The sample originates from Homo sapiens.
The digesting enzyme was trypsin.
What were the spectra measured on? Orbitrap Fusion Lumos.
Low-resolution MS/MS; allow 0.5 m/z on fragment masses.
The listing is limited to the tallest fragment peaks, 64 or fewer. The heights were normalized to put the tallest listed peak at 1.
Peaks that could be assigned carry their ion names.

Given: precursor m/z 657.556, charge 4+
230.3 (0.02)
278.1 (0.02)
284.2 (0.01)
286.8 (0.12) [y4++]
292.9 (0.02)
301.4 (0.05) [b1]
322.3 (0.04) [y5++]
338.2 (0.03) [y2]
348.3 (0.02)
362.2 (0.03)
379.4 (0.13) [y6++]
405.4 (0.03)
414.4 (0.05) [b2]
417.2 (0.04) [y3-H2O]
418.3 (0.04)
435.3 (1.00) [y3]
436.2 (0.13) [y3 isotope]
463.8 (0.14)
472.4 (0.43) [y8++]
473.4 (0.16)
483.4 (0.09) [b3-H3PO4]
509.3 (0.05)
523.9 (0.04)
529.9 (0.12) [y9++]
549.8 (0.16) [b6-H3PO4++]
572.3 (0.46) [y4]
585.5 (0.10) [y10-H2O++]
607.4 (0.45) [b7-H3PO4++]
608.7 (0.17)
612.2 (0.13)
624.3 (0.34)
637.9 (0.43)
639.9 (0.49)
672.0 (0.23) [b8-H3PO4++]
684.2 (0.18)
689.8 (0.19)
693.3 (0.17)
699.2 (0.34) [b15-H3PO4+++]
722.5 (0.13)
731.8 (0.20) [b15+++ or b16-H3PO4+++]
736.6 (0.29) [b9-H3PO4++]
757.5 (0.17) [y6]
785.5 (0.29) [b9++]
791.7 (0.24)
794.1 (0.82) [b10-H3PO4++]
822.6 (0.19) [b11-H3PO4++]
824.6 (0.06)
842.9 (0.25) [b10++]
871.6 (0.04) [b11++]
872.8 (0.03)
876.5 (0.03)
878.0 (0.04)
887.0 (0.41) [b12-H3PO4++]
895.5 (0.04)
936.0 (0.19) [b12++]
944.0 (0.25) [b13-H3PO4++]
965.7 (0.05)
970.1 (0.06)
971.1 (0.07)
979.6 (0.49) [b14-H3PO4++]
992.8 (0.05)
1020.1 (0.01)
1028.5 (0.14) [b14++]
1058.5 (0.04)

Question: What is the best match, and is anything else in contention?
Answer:
#1 (tmt)-ALS(ph)EEK(tmt)DEEDGENAHPYR, almost certain

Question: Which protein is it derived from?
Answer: SAM domain-containing protein SAMSN-1 (SAMSN1, Q9NSI8), residues 88 to 105.

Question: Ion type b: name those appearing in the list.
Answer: b1, b2, b9, b10, b11, b12 and b14.

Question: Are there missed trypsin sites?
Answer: It contains 1, located after K6.

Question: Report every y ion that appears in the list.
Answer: y2, y3, y4, y5, y6, y8 and y9.